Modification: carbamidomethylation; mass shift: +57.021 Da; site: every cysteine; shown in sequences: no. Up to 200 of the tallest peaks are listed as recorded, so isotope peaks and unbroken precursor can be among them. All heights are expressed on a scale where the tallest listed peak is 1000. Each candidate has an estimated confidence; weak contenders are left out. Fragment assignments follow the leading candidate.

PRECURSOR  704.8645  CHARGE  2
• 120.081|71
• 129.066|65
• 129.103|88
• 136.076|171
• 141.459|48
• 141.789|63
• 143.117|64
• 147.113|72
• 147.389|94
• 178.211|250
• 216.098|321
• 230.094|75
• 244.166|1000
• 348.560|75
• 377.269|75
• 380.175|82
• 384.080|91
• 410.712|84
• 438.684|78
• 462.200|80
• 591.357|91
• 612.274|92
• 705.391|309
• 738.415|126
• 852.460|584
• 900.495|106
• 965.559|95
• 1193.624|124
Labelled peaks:
147.113: y1
244.166: y2
591.357: y5
738.415: y6
852.460: y7
965.559: y8
1193.624: y10
216.098: b2
129.103: y1-18
120.081: immonium F
ID: TNNNLNFFSLPK (prob. 0.99)
PTMs: none; Theoretical neutral mass: 1407.7147 Da; Precursor error: -0.2 ppm; Share of listed intensity explained: 57%; Bond coverage: 7 of 11; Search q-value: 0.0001; Protein match: Uncharacterized protein LOC113497886 (LOC113497886, A0A7E5VZD4); Position in protein: 16-27; Protein's organism: Trichoplusia ni; Observed mass: 1407.714 Da; Order taken from the database: T1-N2, F8-L10

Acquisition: The study's record names Spodoptera frugiperda and Trichoplusia ni. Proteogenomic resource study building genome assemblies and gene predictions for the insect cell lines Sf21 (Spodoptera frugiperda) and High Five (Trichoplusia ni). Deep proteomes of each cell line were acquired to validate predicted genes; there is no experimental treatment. Experimental condition: strain: High Five; material: cells; extract: tryptic peptides, high pH reversed-phase prefractionated; method: MaxQuant Andromeda peak list, HCD FTMS. Protein digestion was performed with trypsin. Peaks come from MaxQuant's processed lists, in which most multiply charged fragments are given as 1+.